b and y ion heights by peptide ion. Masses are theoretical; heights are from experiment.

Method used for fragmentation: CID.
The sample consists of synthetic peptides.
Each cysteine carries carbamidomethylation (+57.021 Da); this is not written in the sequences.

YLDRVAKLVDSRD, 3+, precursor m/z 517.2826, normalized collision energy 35
(377.178, 999) [y3] (480.287, 967) [b8(2+)] (492.205, 892) [y4] (587.335, 838) [b10(2+)] (591.273, 838) [y5] (718.388, 666) [b6] (704.357, 516) [y6] (637.347, 408) [y11(2+)]
(846.483, 398) [b7] (416.730, 290) [y7(2+)] (501.783, 258) [y9(2+)] (352.682, 247) [y6(2+)] (423.745, 236) [b7(2+)] (452.248, 150) [y8(2+)] (529.821, 140) [b9(2+)] (579.833, 129) [y10(2+)]
(708.902, 107) [b12(2+)] (392.182, 97) [b3] (647.351, 97) [b5] (693.889, 97) [y12(2+)] (277.155, 64) [b2] (548.283, 54) [b4] (246.606, 43) [y4(2+)] (359.698, 43) [b6(2+)]
(630.851, 43) [b11(2+)] (832.452, 43) [y7] (296.140, 32) [y5(2+)] (324.179, 32) [b5(2+)] (903.489, 32) [y8] (274.645, 21) [b4(2+)] (290.146, 21) [y2]

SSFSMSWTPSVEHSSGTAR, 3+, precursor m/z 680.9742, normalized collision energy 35
(751.355, 999) [y14(2+)] (614.799, 579) [y12(2+)] (860.391, 569) [y16(2+)] (816.875, 380) [y15(2+)] (564.276, 310) [y11(2+)] (707.839, 300) [y13(2+)] (933.926, 250) [y17(2+)] (627.244, 80) [b6]
(409.172, 60) [b4] (540.212, 60) [b5] (813.324, 50) [b7] (914.371, 50) [b8] (322.140, 20) [b3] (472.233, 20) [y9(2+)] (515.749, 20) [y10(2+)] (578.289, 20) [y6]
(491.257, 10) [y5] (844.391, 10) [y8]

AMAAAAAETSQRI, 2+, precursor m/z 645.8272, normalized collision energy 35
(580.280, 999) [b12(2+)] (875.458, 210) [y8] (503.294, 190) [y4] (416.262, 160) [y3] (804.421, 150) [y7] (487.233, 140) [b6] (733.384, 140) [y6] (604.341, 130) [y5]
(544.788, 110) [y11(2+)] (788.361, 110) [b9] (687.313, 100) [b8] (558.270, 90) [b7] (288.203, 70) [y2] (946.495, 70) [y9] (1003.451, 50) [b11] (610.309, 40) [y12(2+)]
(274.122, 30) [b3] (509.270, 30) [y10(2+)] (1017.532, 30) [y10] (345.159, 20) [b4] (1159.552, 20) [b12] (402.714, 10) [y7(2+)] (1088.569, 10) [y11]

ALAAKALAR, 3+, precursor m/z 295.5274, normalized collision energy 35
(350.727, 999) [y7(2+)] (185.128, 140) [b2] (407.269, 60) [y8(2+)] (315.208, 40) [y6(2+)]